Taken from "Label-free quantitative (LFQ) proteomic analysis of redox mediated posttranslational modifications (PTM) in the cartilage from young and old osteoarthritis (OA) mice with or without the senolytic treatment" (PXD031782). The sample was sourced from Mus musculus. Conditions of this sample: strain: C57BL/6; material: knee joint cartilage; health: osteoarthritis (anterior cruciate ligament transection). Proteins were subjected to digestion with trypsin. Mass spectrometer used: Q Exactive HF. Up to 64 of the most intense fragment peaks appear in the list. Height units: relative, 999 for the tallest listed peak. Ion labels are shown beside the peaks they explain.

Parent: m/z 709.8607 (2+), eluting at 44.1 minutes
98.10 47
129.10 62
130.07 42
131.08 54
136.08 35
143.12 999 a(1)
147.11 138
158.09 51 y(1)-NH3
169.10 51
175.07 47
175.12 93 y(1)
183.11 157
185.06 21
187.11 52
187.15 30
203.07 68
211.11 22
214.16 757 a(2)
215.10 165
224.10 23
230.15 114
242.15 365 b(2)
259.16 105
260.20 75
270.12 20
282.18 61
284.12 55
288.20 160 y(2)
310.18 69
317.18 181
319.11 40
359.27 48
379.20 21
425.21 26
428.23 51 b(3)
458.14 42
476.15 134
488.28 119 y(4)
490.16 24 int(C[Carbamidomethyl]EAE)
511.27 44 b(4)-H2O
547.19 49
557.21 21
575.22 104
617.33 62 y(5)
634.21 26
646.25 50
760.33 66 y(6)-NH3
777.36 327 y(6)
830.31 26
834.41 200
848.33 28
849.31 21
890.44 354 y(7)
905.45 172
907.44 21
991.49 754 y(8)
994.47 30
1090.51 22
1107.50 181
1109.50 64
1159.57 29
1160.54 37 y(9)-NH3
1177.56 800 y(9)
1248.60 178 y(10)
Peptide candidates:
* [Carbamidomethyl]-LAWTIC[Carbamidomethyl]EAELR (0.70)
Measured neutral mass: 1417.707 Da